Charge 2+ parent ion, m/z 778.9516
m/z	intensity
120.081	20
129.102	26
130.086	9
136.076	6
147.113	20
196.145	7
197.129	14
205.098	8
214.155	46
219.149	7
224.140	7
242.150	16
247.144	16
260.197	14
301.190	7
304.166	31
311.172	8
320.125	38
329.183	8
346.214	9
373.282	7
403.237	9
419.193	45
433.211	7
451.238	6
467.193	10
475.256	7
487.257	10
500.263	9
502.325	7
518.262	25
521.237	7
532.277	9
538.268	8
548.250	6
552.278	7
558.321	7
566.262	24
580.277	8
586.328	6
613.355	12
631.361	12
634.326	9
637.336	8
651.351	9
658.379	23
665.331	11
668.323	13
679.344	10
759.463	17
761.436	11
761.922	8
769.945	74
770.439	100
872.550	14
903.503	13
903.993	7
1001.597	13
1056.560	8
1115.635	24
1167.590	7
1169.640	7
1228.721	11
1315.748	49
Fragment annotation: 129.10 -> y1-H2O, 130.09 -> y1-NH3, 147.11 -> y1, 214.16 -> a2, 224.14 -> b2-H2O, 242.15 -> b2, 260.20 -> y2, 301.19 -> a3, 311.17 -> b3-H2O, 329.18 -> b3, 373.28 -> y3, 502.33 -> y4, 558.32 -> y9^2+, 613.36 -> y5-H2O, 631.36 -> y5, 658.38 -> y11^2+, 668.32 -> b6-NH3, 759.46 -> y6, 769.95 -> p-H2O^2+, 770.44 -> p-NH3^2+, 872.55 -> y7, 1001.60 -> y8, 1115.64 -> y9, 1167.59 -> b10-NH3, 1228.72 -> y10, 1315.75 -> y11
Likeliest peptide: QISLNEIKEELLK (99%)
Calculated monoisotopic mass: 1555.8821 Da | Mass error: +4.2 ppm | Bond coverage: 11 of 12

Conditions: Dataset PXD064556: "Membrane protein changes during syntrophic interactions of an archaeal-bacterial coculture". The study covers Nitratidesulfovibrio vulgaris str. Hildenborough and Methanococcus maripaludis S2. The proteins were cleaved with trypsin. How were the spectra acquired? On Orbitrap Exploris 480, using HCD.